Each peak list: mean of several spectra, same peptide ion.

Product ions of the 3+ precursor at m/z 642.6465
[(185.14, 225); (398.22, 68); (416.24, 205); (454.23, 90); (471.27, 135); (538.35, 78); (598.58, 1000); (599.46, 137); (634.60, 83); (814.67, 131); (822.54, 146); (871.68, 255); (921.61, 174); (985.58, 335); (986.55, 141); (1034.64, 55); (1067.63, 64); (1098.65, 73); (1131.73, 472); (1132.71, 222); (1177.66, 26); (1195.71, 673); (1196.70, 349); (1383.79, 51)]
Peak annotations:
538.35 y4
822.54 y6
985.58 y7
1098.65 y8
1195.71 y9
598.58 y9^2+
1383.79 y11
814.67 y13^2+
871.68 y14^2+
185.14 b2
471.27 b9^2+
1177.66 y9-H2O
986.55 y7 M+1
1196.70 y9 M+1
Best candidate: AINDEGMPIYQRPFM(ox)K (secure, 99%)
Modified residues: oxidation on M15
Molecular formula: C85H132N22O25S2
Share of listed intensity explained: 70%
Cleavages seen: 8 of 15

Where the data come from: This sample is of Zea mays origin. Ions fragmented via HCD. Expect fragment mass errors of up to 0.5 m/z.